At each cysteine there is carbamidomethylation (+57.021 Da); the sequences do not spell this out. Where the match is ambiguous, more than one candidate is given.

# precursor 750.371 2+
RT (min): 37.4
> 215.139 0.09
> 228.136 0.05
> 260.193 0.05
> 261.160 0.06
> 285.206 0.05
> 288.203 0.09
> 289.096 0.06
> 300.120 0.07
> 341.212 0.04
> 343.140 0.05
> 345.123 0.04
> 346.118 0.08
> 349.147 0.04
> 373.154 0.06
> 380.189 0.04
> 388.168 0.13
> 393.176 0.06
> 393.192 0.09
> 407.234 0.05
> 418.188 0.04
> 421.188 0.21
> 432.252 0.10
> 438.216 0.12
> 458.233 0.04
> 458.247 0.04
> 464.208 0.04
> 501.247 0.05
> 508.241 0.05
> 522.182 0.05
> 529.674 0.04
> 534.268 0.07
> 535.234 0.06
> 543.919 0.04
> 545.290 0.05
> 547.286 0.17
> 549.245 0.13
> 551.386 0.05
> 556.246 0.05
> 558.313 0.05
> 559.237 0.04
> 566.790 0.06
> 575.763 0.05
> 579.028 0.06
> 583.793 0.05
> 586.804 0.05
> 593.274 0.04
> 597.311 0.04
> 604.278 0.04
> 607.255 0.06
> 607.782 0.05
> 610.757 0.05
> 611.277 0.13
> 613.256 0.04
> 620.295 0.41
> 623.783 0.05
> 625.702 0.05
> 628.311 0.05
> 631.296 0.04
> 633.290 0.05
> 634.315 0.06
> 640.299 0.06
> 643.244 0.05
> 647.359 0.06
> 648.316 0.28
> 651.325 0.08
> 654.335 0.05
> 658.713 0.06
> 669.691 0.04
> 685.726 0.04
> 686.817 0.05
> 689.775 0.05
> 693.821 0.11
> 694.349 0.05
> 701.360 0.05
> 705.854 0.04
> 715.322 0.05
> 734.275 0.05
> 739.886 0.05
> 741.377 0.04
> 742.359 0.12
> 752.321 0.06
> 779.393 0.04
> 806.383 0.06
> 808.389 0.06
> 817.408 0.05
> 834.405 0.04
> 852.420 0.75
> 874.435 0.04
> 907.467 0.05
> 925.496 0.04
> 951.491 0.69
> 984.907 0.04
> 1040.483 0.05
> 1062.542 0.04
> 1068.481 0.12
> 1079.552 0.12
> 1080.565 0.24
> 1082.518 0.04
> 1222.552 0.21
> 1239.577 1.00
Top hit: LFCQVTGFDGTVR
Assignment confidence: 99%
Matched intensity: 54%; Protein match: Cytochrome c oxidase assembly protein CtaG (ctaG, A0A0H3CBS6); Protein positions: 48-60; Protein's organism: Caulobacter vibrioides; Neutral mass: 1498.727 Da
Ion assignments:
432.252  y4
547.286  y5
694.349  y6
852.420  y8
951.491  y9
1079.552  y10
1239.577  y11
620.295  y11 2+
693.821  y12 2+
261.160  b2
421.188  b3
549.245  b4
648.316  b5
806.383  b7
1068.481  b9
834.405  y8-H2O
1222.552  y11-NH3
611.277  y11-H2O 2+
631.296  b5-NH3
393.192  a3
1040.483  a9
741.377  p-H2O 2+
228.136  int. QV
289.096  int. CQ
535.234  int. FCQV

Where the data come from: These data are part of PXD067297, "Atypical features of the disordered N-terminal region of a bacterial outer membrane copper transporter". Sample source (organism): Caulobacter vibrioides NA1000. Experimental condition: strain: NA1000; medium: PYE. Proteolytic enzyme: trypsin. Mass spectrometer: timsTOF Pro.